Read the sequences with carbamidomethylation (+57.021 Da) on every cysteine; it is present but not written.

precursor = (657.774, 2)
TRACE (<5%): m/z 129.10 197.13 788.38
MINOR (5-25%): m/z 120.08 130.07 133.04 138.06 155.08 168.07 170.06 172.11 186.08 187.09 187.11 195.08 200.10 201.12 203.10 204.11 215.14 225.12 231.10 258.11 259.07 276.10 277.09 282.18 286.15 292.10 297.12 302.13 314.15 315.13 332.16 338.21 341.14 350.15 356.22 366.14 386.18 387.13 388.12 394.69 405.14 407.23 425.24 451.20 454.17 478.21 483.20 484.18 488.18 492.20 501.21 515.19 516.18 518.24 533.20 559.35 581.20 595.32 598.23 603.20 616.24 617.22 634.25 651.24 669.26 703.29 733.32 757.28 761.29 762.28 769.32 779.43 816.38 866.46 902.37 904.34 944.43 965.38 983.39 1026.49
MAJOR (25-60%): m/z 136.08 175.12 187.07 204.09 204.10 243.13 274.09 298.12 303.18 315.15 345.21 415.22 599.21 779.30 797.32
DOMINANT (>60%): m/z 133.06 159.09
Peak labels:
m/z 133.06: y1
m/z 136.08: Y immonium
m/z 159.09: W immonium
m/z 187.07: y2-NH3
m/z 204.10: y2
m/z 259.07: b2-NH3
m/z 276.10: b2
m/z 314.15: y3-H2O
m/z 315.13: y3-NH3
m/z 332.16: y3
m/z 341.14: b3-CH4SO
m/z 386.18: int WQA
m/z 387.13: b3-H2O
m/z 388.12: b3-NH3
m/z 405.14: b3
m/z 451.20: int TYW
m/z 478.21: int YWQ
m/z 501.21: y4-NH3
m/z 515.19: b4-H2O
m/z 516.18: b4-NH3
m/z 518.24: y4
m/z 533.20: b4
m/z 616.24: b5-H2O
m/z 617.22: b5-NH3
m/z 634.25: b5
m/z 733.32: b6-CH4SO
m/z 769.32: a6
m/z 779.30: b6-H2O
m/z 797.32: b6
m/z 965.38: b7-H2O
m/z 983.39: b7
Candidates, best first:
  QM[Oxidation]EQTYWQAN (prob. 99%)
Calculated monoisotopic mass: 1313.5347 Da; Share of listed intensity explained: 41%; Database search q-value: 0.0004; Termini: one end was not made by the enzyme

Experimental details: The sample originates from Homo sapiens. Conditions of this sample: material: intervertebral disc; extract: 4M guanidine hydrochloride extract, tryptic peptides; fraction: high pH reversed-phase fraction 2. Enzyme used for proteolysis: trypsin. MS2 spectra: HCD, acquired on Orbitrap Fusion Lumos.